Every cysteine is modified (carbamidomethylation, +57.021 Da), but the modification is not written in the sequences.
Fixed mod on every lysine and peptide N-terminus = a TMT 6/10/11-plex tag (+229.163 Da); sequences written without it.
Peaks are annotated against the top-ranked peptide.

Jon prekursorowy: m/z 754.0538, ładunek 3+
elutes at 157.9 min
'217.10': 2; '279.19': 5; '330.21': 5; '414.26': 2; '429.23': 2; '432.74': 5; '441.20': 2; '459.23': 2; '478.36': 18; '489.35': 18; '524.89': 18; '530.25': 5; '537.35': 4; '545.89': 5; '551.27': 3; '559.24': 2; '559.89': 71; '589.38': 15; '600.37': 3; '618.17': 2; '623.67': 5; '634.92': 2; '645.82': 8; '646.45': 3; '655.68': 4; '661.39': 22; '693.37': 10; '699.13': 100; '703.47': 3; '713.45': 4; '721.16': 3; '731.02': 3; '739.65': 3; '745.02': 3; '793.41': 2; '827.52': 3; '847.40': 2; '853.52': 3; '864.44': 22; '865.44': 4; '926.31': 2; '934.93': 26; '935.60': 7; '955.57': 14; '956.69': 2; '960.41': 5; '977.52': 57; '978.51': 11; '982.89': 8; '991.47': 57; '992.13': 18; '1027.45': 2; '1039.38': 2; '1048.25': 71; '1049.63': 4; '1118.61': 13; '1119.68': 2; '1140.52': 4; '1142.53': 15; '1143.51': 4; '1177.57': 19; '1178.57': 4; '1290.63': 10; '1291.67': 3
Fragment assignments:
  279.19 y2
  1142.53 y9
  600.37 b3
  713.45 b4
  827.52 b5
  955.57 b6
  478.36 b6^2
  1118.61 b7
  559.89 b7^2
  739.65 b10^2
  853.52 b12^2
  934.93 b13^2
  991.47 b14^2
  1048.25 b15^2
  537.35 y4-H2O
  1027.45 y8-H2O
  956.69 b6 isotope
  1119.68 b7 isotope
  1143.51 y9 isotope
First choice: LEQLNQYPDFNNYLIF
Match probability: 0.90
Formula: C104[13C]4H155N22[15N]O30; Intensity explained: 42%; Bond coverage: 10 of 15; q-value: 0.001; Protein match: Transportin-1 (TNPO1, Q92973); Location: 45-60; Organism: Homo sapiens; Measured neutral mass: 2259.140 Da; Cleavage: one end was not made by the enzyme

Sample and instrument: The biological material was derived from Homo sapiens. Experimental condition: fraction: 18. Digestion of the proteins employed trypsin. The instrument in this experiment was Orbitrap Fusion Lumos; ions were fragmented by CID. Low-resolution MS/MS; allow 0.5 m/z on fragment masses.